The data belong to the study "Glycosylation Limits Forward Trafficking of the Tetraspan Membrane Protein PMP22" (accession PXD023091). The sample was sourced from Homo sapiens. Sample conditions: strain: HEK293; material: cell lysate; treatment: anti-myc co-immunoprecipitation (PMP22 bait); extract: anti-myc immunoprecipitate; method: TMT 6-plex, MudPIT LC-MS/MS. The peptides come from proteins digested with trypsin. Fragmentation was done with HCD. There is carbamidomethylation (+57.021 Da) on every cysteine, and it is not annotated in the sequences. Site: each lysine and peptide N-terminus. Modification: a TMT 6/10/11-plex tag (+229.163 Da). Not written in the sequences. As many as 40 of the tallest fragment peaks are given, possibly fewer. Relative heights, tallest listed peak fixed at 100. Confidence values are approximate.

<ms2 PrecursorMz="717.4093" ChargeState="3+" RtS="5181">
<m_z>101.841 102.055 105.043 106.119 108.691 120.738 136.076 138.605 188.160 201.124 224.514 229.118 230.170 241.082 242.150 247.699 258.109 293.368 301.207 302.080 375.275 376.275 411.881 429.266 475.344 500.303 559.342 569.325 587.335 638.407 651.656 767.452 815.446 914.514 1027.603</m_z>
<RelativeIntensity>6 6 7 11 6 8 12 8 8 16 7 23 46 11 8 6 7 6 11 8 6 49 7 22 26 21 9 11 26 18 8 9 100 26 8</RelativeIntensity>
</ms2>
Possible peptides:
1. AGAASLDVIQEVEYVK 0.99
Modified residues: only the fixed ones; Formula: C91[13C]8H162N20[15N]2O30; Monoisotopic mass: 2149.2036 Da; Mass error: +1.1 ppm; Explained intensity: 80%; Backbone bonds with an ion: 11 of 15; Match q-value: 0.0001; Measured neutral mass: 2149.206 Da
Identified fragments: y1 +K (376.275), y2 +V (475.344), y3 +Y (638.407), y4 +E (767.452), b1 +A (301.207), b3 +GA (429.266), b4 +A (500.303), b5 +S (587.335), b7 +LD (815.446), b8 +V (914.514), b9 +I (1027.603), b5-H2O (569.325), a5 (559.342), internal SL (201.124), internal LD (229.118), internal IQ (242.150), internal QE (258.109), imm E (102.055), imm Y (136.076), whole tag (230.170)